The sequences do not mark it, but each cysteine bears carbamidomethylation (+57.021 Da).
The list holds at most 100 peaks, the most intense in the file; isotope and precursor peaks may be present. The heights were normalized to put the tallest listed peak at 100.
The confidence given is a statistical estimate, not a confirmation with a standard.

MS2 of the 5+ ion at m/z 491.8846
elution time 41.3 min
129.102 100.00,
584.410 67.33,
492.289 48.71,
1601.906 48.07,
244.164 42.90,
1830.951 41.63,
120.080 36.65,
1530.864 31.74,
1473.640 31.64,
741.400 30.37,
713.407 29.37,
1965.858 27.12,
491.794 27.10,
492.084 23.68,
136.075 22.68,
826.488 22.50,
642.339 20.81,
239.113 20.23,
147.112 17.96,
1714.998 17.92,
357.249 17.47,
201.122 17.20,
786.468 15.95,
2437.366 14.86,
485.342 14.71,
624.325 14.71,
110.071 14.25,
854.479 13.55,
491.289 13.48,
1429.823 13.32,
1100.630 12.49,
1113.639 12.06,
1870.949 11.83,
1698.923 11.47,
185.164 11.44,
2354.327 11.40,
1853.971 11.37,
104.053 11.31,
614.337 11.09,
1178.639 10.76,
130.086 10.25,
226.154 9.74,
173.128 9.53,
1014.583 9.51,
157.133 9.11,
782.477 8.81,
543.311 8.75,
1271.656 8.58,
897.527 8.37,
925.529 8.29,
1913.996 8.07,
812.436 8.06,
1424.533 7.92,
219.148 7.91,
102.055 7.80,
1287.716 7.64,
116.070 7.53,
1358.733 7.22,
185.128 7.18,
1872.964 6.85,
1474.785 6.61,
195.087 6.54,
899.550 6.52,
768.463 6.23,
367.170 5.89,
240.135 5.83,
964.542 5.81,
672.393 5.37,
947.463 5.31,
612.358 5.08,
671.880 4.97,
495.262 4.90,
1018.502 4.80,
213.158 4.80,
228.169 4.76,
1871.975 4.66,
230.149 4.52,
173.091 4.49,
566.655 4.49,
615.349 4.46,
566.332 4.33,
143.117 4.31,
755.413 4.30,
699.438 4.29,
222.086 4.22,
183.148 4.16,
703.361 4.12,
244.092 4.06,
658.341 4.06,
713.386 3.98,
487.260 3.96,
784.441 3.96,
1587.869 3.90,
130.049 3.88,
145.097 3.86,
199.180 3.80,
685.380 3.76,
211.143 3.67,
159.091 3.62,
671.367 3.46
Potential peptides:
  THQKFVIATSTKVDISDVKIPK (confident, 99%)
Modified residues: none | Monoisotopic mass: 2454.3846 Da | Explained intensity: 62% | Bond coverage: 19 of 21 | From protein: Large ribosomal subunit protein eL6 (Rpl6, P47911) | Organism: Mus musculus | Measured neutral mass: 2454.387 Da | Stretches of unproven order: S10-K12
Interpreted peaks:
110.071 → Imm-H
120.080 → Imm-F
129.102 → y(1)-H2O
130.086 → y(1)-NH3
145.097 → internal AT-CO
147.112 → y(1)
157.133 → internal IA-CO
173.091 → internal AT
173.128 → internal IS-CO
183.148 → internal IP-CO
185.128 → internal IA
185.164 → internal VI-CO
201.122 → internal IS
211.143 → internal IP
213.158 → internal VI
226.154 → y(2)-H2O
228.169 → internal KV
230.149 → internal TK
239.113 → b(2)
244.164 → y(2)
357.249 → y(3)
367.170 → b(3)
485.342 → y(4)
495.262 → b(4)
584.410 → y(5)
614.337 → a(5)
624.325 → b(5)-H2O
642.339 → b(5)
671.880 → b(12) 2+
699.438 → y(6)
713.407 → a(6)
741.400 → b(6)
768.463 → y(7)-H2O
786.468 → y(7)
826.488 → a(7)
854.479 → b(7)
897.527 → a(8)
899.550 → y(8)
925.529 → b(8)
1014.583 → y(9)
1100.630 → y(20)-NH3 2+
1113.639 → y(10)
1429.823 → y(13)
1530.864 → y(14)
1601.906 → y(15)
1714.998 → y(16)
1853.971 → b(17)-H2O
1871.975 → b(17)
1872.964 → b(17) iso1
2354.327 → y(21)

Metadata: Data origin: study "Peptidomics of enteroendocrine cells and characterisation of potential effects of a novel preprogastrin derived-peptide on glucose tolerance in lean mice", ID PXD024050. Sample from Mus musculus. Sample preparation did not include digestion with a protease. Run on Q Exactive.